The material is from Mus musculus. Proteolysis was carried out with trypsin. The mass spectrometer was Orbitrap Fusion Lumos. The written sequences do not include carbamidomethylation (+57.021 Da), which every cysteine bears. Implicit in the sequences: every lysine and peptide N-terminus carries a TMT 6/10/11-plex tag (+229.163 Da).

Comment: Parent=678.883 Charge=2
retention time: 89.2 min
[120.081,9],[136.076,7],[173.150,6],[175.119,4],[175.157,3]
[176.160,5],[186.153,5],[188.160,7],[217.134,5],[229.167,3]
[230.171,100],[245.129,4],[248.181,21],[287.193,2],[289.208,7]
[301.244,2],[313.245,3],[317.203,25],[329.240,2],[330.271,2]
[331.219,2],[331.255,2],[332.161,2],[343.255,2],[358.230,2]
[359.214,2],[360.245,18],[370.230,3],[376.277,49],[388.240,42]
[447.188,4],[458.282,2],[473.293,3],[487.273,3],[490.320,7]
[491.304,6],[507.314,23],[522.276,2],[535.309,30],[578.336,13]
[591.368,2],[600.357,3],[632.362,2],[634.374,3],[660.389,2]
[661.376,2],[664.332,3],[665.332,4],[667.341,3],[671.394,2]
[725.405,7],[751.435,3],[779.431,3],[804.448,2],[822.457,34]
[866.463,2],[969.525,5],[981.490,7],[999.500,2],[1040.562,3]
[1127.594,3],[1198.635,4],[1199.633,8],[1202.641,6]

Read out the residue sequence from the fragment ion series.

Taking the precursor at m/z 678.883 with its charge of 2+, we get a neutral mass of 1355.751 Da.

Take water plus a proton (19.018) as the start and read the y series from the C-terminus:
y1 376.277: +357.259 = K(+229.16)
y2 491.304: +115.027 = D
y3 578.336: +87.032 = S
y4 725.405: +147.069 = F
y5 822.457: +97.052 = P
y6 969.525: +147.068 = F
y7 1040.562: +71.037 = A
Going from the last y ion to the whole peptide (MH+): 316.20 = S with the terminal +229.16

The b series is read from the N-terminus and starts from a proton (1.007):
b1 317.203: +316.196 = S with the terminal +229.16
b2 388.240: +71.037 = A
b3 535.309: +147.069 = F
b4 632.362: +97.053 = P
b5 779.431: +147.069 = F
b6 866.463: +87.032 = S
b7 981.490: +115.027 = D
How far from the last b ion to MH+ minus water? 357.26 = K(+229.16)

The match is SAFPFSDK (calculated mass 1355.749 Da).

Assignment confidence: 99%
Ion assignments: 376.277 y1 | 491.304 y2 | 578.336 y3 | 725.405 y4 | 822.457 y5 | 969.525 y6 | 1040.562 y7 | 317.203 b1 | 388.240 b2 | 535.309 b3 | 632.362 b4 | 779.431 b5 | 866.463 b6 | 981.490 b7 | 473.293 y2-H2O | 804.448 y5-H2O | 370.230 b2-H2O | 289.208 a1 | 360.245 a2 | 507.314 a3 | 751.435 a5 | 217.134 internal FP-CO | 245.129 internal FP | 332.161 internal PFS | 447.188 internal PFSD | 120.081 imm F | 230.171 whole tag